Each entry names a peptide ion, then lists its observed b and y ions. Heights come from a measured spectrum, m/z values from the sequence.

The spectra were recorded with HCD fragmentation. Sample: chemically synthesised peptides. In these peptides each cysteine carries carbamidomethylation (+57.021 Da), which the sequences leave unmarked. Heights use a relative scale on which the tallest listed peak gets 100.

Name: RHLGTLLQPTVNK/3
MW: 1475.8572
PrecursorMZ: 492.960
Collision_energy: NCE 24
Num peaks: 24
147.113 2 y1
232.640 1 b4++
261.156 6 y2
279.666 18 y5++
283.164 6 b5++
294.167 3 b2
339.706 28 b6++
343.695 2 y6++
360.224 4 y3
396.248 23 b7++
400.237 2 y7++
407.251 3 b3
460.277 43 b8++
461.272 5 y4
464.273 1 b4
558.325 100 y5
559.327 23 b10++
565.320 14 b5
678.405 43 b6
686.383 14 y6
791.489 27 b7
799.467 11 y7
912.551 1 y8
919.547 9 b8

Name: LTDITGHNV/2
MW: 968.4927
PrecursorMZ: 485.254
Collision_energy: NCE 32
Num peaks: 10
118.086 2 y1
215.139 59 b2
232.129 9 y2
330.166 42 b3
369.188 51 y3
426.210 44 y4
527.257 84 y5
640.341 37 y6
755.368 100 y7
856.416 58 y8

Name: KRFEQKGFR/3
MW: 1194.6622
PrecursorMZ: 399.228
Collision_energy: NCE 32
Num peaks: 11
175.119 18 y1
254.156 3 y4++
281.161 4 b4++
285.203 3 b2
322.187 11 y2
379.209 100 y3
507.304 40 y4
534.291 4 y8++
561.314 19 b4
635.362 5 y5
689.373 11 b5

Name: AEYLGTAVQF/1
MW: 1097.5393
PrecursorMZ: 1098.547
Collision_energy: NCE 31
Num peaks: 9
201.087 40 b2
294.145 51 y2
364.150 100 b3
393.213 8 y3
477.234 23 b4
534.256 19 b5
635.304 21 b6
706.341 42 b7
805.409 11 b8